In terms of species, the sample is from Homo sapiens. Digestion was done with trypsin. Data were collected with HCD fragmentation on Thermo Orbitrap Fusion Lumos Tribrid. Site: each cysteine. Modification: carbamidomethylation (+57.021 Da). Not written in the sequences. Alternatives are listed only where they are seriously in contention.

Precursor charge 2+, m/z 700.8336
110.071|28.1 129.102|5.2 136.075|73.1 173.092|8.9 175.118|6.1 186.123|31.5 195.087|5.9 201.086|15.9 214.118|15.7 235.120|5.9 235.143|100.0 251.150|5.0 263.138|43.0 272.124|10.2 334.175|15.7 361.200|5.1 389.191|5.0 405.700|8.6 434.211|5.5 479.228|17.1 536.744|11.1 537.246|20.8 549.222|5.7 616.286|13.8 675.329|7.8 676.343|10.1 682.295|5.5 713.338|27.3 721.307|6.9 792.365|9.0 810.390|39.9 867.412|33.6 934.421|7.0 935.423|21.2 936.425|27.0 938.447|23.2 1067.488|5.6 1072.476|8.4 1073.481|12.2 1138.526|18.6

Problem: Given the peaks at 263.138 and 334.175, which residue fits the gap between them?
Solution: The residue matching the gap of 71.037 is alanine (A), residue mass 71.037.

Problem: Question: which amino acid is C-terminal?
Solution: Residue: lysine (K).

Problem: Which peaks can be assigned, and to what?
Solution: {"y(4)": 479.23, "y(5)": 616.29, "y(6)": 713.34, "y(7)": 810.39, "y(7)^2+": 405.70, "y(8)": 867.41, "y(8)^2+": 434.21, "y(9)": 938.45, "y(10)": 1067.49, "y(11)": 1138.53, "b(2)": 263.14, "b(3)": 334.18, "y(1)-H2O": 129.10, "a(2)": 235.14, "int. TA": 173.09, "int. AE": 201.09, "int. PH": 235.12, "int. AEA": 272.12, "int. GPPH": 389.19, "immonium H": 110.07, "immonium Y": 136.08}

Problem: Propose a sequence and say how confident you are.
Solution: YVAEAGPPHCTAK - 0.99

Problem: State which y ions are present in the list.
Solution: y4, y5, y6, y7, y8, y9, y10 and y11.

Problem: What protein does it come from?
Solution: Latent-transforming growth factor beta-binding protein 2 (LTBP2, Q14767), residues 1808 to 1820.

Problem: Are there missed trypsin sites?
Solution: Zero.